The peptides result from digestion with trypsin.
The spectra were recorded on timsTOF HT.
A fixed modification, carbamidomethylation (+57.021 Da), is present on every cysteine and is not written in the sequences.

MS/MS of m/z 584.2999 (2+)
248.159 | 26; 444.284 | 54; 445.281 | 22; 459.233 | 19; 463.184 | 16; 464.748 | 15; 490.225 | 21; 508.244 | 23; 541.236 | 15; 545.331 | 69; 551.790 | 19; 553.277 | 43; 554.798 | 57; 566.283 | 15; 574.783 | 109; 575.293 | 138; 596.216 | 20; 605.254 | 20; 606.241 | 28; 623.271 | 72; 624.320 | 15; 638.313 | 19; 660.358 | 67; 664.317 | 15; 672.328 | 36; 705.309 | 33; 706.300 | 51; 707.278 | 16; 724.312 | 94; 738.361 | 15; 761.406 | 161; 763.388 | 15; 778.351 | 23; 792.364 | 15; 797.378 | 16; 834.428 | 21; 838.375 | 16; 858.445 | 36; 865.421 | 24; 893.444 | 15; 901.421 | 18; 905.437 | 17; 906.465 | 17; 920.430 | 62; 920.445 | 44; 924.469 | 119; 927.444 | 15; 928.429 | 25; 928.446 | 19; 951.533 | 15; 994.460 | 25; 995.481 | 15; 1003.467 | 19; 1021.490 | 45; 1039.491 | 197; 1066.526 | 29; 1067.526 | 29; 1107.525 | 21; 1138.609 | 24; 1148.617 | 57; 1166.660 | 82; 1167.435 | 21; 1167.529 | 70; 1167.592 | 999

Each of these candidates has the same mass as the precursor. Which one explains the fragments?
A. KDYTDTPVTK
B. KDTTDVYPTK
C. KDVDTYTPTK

Chosen: A (KDYTDTPVTK). Matched b and y ions: 12 for A, 5 for B and 5 for C.

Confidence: confident
Fragment matches: 248.159 is y2, 444.284 is y4, 490.225 is b4-H2O, 508.244 is b4, 545.331 is y5, 575.293 is p-H2O++, 605.254 is b5-H2O, 606.241 is b5-NH3, 623.271 is b5, 660.358 is y6, 706.300 is b6-H2O, 707.278 is b6-NH3, 724.312 is b6, 761.406 is y7, 906.465 is y8-H2O, 920.430 is b8, 924.469 is y8, 1003.467 is b9-H2O, 1021.490 is b9, 1039.491 is y9, 1167.592 is p